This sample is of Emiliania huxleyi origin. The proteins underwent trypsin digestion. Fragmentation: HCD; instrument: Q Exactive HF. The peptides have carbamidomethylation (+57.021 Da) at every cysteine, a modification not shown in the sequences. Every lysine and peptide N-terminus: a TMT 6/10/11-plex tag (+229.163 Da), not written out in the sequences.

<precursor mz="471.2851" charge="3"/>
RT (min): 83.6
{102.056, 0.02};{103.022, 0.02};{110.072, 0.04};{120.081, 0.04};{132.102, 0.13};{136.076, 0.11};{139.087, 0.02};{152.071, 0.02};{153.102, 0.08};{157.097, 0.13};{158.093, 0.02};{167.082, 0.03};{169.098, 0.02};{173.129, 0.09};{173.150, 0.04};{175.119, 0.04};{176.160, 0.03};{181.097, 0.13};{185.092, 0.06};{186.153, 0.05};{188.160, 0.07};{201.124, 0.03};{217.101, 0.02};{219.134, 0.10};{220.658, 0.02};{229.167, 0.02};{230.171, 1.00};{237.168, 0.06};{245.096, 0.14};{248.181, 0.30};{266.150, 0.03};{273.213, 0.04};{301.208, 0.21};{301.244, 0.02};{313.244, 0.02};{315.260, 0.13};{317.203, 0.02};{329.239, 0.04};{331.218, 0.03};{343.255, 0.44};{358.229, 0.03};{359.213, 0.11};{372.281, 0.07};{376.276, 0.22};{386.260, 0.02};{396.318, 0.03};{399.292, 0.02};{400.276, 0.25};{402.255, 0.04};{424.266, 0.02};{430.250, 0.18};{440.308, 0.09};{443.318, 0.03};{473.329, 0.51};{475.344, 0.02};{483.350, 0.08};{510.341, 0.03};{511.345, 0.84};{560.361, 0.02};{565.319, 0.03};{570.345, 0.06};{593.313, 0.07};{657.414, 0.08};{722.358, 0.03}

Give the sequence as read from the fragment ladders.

The neutral mass is 1410.833 Da for the 3+ precursor at m/z 471.2851.

y-ion series, C-terminus onward, starting at 19.018 (water plus a proton):
y1 376.276: +357.258 = K(+229.16)
y2 473.329: +97.053 = P
y3 560.361: +87.032 = S
y4 657.414: +97.053 = P
Between the last y ion and the whole peptide (MH+): 754.43 = an unresolved gap

b ladder, read from the N-terminal end, beginning with a proton (1.007):
b1 343.255: +342.248 = L/I with the terminal +229.16
b2 440.308: +97.053 = P
b3 511.345: +71.037 = A

Between the cleavages of b 511.345 and y 657.414, by the precursor mass: 244.09 = possibly D + E, or M(+15.99) + P

Result: LPA{244.09}PSPK, incomplete where a mass is shown. L = Leu or Ile.

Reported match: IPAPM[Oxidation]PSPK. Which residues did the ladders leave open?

- PM[Oxidation]: calculated 244.088, observed 244.09
Calculated mass 1410.831 Da; observed 1410.833 Da.

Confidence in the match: near certain, 99%
Fragment ions: {"376.276": "y1", "473.329": "y2", "237.168": "y2^2+", "560.361": "y3", "657.414": "y4", "343.255": "b1", "440.308": "b2", "511.345": "b3", "315.260": "a1", "483.350": "a3", "266.150": "int(PAP)", "230.171": "cleaved tag"}